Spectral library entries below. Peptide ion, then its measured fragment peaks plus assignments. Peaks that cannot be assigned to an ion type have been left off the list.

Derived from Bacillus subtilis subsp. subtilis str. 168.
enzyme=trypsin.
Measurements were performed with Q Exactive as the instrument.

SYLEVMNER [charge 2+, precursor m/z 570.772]
136.076 26 = Imm-Y
175.119 38 = y1
201.122 11 = int EV-28
223.108 100 = a2
229.119 23 = int EV
251.103 35 = b2
549.246 9 = y4
648.312 16 = y5
777.354 32 = y6
890.445 16 = y7
Confidence in the match: 99%

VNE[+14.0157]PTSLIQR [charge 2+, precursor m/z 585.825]
101.072 14 = Imm-Q
186.124 13 = a2
197.092 13 = b2-17
214.119 67 = b2
303.177 5 = y2
340.154 5 = b3-17
357.175 11 = b3
407.743 3 = y7^2
416.263 8 = y3
426.236 6 = a4
454.232 8 = b4
529.346 4 = y4
616.379 8 = y5
717.427 15 = y6
796.462 4 = y7-18
814.479 100 = y7
939.532 14 = y8-18
957.539 16 = y8
1071.573 4 = y9
Confidence in the match: 90%